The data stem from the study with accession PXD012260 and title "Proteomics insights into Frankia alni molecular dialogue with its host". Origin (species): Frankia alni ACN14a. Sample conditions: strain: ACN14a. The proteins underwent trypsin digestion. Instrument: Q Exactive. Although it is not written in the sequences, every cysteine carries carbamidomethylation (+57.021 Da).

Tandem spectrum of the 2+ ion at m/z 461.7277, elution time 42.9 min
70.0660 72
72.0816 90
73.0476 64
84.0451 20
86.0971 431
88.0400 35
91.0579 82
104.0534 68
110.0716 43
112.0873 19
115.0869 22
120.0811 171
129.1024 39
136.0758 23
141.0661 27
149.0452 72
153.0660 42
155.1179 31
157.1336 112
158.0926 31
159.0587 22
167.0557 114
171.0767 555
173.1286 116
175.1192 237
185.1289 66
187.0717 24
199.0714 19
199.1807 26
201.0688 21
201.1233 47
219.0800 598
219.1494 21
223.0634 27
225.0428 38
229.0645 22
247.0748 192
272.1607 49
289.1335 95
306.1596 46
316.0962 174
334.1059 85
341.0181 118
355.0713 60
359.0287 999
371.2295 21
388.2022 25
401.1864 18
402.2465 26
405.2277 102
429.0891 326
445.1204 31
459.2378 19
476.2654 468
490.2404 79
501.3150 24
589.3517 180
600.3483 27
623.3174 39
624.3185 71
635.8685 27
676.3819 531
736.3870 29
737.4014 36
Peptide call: DMSIAVMR 0.99
Calculated monoisotopic mass: 921.4412 Da
Mass error: -0.4 ppm
Backbone bonds with an ion: 6 of 7
From protein: Carbamoyl phosphate synthase large chain (carB, Q0RF81)
Residues: 266-273
Species: Frankia alni
Ions assigned:
175.1192  y1
306.1596  y2
405.2277  y3
476.2654  y4
589.3517  y5
676.3819  y6
247.0748  b2
334.1059  b3
158.0926  y1-17
289.1335  y2-17
388.2022  y3-17
459.2378  y4-17
229.0645  b2-18
316.0962  b3-18
88.0400  a1
219.0800  a2
157.1336  int(IA-28)
173.1286  int(SI-28)
185.1289  int(IA)
201.1233  int(SI)
272.1607  int(SIA)
371.2295  int(SIAV)
72.0816  Imm-V
86.0971  Imm-L/I
104.0534  Imm-M
112.0873  Imm-R-17